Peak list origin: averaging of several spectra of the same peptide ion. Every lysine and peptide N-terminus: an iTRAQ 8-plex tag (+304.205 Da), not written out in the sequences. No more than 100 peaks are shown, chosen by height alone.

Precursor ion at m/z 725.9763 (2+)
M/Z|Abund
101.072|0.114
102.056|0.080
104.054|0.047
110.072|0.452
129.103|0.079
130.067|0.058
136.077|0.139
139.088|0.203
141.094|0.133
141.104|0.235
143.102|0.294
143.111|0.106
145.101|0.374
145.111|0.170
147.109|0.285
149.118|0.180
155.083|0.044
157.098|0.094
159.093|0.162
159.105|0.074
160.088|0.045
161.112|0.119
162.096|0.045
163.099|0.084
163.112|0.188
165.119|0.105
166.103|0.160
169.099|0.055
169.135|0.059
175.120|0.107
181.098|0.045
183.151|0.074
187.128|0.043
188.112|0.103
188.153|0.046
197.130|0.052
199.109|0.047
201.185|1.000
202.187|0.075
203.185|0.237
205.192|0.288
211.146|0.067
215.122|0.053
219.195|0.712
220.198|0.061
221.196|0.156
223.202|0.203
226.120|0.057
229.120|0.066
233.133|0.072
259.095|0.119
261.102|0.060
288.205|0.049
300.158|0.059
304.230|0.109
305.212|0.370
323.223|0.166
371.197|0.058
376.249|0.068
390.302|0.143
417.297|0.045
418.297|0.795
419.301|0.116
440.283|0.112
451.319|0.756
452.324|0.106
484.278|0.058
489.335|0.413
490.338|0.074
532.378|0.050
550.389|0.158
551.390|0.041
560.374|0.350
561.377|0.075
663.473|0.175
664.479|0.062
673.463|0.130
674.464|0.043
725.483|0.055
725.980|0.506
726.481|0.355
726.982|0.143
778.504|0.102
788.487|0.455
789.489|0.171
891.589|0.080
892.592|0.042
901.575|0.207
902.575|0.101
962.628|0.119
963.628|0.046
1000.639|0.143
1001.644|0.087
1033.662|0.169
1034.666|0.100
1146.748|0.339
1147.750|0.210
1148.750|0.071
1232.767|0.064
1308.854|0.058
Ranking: {"LAALDLVK": "99%"}
Molecular formula: C53[13C]14H119N15[15N]2O17
Calculated monoisotopic mass: 1449.9380 Da
Intensity explained: 42%
From protein: L-cystine-binding protein TcyJ (tcyJ, P0AEM9)
Residues: 199-206
Organism: Escherichia coli
Annotated peaks: 300.158 int ALD, 305.212 whole tag, 371.197 int AALD, 390.302 a1, 418.297 b1, 419.301 b1 isotope, 451.319 y1, 452.324 y1 isotope, 489.335 b2, 490.338 b2 isotope, 532.378 a3, 550.389 y2, 551.390 y2 isotope, 560.374 b3, 561.377 b3 isotope, 663.473 y3, 664.479 y3 isotope, 673.463 b4, 674.464 b4 isotope, 725.980 parent++, 726.481 parent++ isotope, 726.982 parent++ 2nd isotope, 778.504 y4, 788.487 b5, 789.489 b5 isotope, 891.589 y5, 892.592 y5 isotope, 901.575 b6, 902.575 b6 isotope, 962.628 y6, 963.628 y6 isotope, 1000.639 b7, 1001.644 b7 isotope, 1033.662 y7, 1034.666 y7 isotope

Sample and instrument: Sample: Escherichia coli. Ions fragmented via HCD.